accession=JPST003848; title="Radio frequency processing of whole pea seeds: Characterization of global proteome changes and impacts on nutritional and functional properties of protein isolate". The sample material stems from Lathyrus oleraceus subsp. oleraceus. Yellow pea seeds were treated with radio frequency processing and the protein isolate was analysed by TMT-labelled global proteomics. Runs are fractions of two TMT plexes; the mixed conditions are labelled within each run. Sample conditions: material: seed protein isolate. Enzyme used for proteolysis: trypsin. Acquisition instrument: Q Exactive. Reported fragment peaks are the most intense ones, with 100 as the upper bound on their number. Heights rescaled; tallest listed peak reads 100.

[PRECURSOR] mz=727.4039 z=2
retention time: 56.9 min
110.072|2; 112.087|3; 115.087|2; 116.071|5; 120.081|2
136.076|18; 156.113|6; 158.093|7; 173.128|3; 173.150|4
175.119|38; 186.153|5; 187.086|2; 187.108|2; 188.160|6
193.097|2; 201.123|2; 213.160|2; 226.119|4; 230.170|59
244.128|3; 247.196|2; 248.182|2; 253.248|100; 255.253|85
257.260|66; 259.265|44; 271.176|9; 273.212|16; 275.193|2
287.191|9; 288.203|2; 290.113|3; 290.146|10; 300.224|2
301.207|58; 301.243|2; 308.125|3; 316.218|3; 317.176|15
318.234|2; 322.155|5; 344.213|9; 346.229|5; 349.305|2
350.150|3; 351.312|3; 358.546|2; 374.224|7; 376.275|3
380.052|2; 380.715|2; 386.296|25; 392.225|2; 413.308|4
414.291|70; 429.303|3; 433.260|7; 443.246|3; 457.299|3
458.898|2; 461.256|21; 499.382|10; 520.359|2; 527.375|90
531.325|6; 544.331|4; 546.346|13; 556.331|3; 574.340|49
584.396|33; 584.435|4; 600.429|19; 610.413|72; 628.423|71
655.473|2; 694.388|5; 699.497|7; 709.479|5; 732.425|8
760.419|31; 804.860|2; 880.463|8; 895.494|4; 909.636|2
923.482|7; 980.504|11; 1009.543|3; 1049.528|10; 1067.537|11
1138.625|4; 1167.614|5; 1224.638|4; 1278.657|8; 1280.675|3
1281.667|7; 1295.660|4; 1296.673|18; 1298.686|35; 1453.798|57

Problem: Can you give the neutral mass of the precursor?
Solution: The expression (m/z − 1.00728) × 2 evaluates to 1452.793 Da.

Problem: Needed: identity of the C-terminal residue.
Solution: That is arginine (R).

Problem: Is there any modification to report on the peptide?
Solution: Yep: a TMT 6/10/11-plex tag on the N-terminus.

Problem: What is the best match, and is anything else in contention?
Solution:
1. [+229.1629]-GSSIWYGSVLR | near certain

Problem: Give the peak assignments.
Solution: 230.170: cleaved tag, 1453.798: prec, 574.340: b4, 175.119: y1, 760.419: b5, 461.256: b3, 136.076: imm(Y), 546.346: a4, 980.504: b7, 1067.537: b8, 1049.528: b8-H2O, 271.176: y2-NH3, 287.191: b1, 732.425: a5, 880.463: y7, 923.482: b6, 374.224: b2, 158.093: y1-NH3, 433.260: a3, 531.325: y5, 694.388: y6, 346.229: a2, 1167.614: y10, 556.331: b4-H2O, 112.087: imm(R-NH3), 443.246: b3-H2O, 288.203: y2

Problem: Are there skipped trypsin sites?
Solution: It has none.